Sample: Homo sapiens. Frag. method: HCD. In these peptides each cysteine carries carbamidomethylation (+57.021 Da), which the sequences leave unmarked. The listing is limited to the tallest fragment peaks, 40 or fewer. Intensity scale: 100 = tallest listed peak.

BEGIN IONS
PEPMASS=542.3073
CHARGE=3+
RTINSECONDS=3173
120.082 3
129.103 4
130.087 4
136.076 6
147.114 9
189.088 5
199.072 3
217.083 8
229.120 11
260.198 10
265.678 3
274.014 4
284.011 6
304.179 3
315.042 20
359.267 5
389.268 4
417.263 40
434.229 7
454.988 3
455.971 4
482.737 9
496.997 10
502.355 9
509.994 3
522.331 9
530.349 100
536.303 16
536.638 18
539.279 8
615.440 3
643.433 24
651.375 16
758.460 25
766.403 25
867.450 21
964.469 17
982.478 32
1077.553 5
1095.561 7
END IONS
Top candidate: RFIILDTDEYVLK
Reliability: 99%
Lower-ranked matches: none close
Elemental formula: C76H121N17O22 | Monoisotopic mass: 1623.8872 Da | Share of listed intensity explained: 90% | Cleavages seen: 11 of 12 | Protein: EF-hand domain-containing protein 1 (EFHC1, Q5JVL4) | Position in protein: 502-514 | Measured neutral mass: 1623.900 Da
What each peak is: 147.114 y1; 260.198 y2; 359.267 y3; 522.331 y4; 651.375 y5; 766.403 y6; 867.450 y7; 434.229 y7^2; 982.478 y8; 1095.561 y9; 304.179 b2; 417.263 b3; 530.349 b4; 265.678 b4^2; 643.433 b5; 758.460 b6; 129.103 y1-H2O; 130.087 y1-NH3; 964.469 y8-H2O; 482.737 y8-H2O^2; 1077.553 y9-H2O; 539.279 y9-H2O^2; 389.268 a3; 502.355 a4; 615.440 a5; 536.303 p-H2O^3; 189.088 internal-DT-CO; 199.072 internal-DT-H2O; 217.083 internal-DT; 229.120 internal-LD; 120.082 Imm-F; 136.076 Imm-Y; 536.638 p-H2O^3 13C